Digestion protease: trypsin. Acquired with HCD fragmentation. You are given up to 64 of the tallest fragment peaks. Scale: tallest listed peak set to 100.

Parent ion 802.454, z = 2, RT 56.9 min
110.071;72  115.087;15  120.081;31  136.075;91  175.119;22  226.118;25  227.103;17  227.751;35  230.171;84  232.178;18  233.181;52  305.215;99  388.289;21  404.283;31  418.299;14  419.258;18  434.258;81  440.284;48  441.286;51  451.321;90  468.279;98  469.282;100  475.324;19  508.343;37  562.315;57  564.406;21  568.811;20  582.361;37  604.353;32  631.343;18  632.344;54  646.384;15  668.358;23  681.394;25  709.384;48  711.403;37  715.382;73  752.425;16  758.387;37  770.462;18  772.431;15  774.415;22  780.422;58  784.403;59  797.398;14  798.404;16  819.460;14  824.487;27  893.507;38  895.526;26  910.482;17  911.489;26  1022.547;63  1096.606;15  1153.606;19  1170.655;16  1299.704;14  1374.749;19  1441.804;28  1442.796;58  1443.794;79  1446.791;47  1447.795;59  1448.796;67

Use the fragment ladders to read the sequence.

The precursor ion (m/z 802.454, charge 2+) has a neutral mass of 1602.893 Da.

For the y series, read from the C-terminus and start from water plus a proton (19.018):
y1 451.321: +432.303 = K(+304.21)
y2 582.361: +131.040 = M
y3 711.403: +129.042 = E
y4 824.487: +113.084 = L/I
y5 895.526: +71.039 = A
y7 1170.655: +275.129 = possibly F + Q (order not shown)
Spacing between the final y ion and MH+: 433.25 = E with the terminal +304.21

b ions: N-terminus first, starting mass one proton (1.007):
b1 434.258: +433.251 = E with the terminal +304.21
b2 562.315: +128.057 = Q
b3 709.384: +147.069 = F
b4 780.422: +71.038 = A
b5 893.507: +113.085 = L/I
b6 1022.547: +129.040 = E
From the final b ion to the whole peptide (MH+ minus water): 563.34 = possibly K(+304.21) + M (order not shown)

Match: [TMTpro]-EQFALEMK[TMTpro], calculated mass 1602.894 Da. The mass differences alone cannot distinguish L from I.

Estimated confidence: 99%
Assigned peaks: 451.32 -> y(1) | 582.36 -> y(2) | 711.40 -> y(3) | 824.49 -> y(4) | 895.53 -> y(5) | 1170.66 -> y(7) | 434.26 -> b(1) | 562.32 -> b(2) | 709.38 -> b(3) | 780.42 -> b(4) | 893.51 -> b(5) | 1022.55 -> b(6) | 681.39 -> a(3) | 752.43 -> a(4) | 120.08 -> imm F | 305.22 -> cleaved tag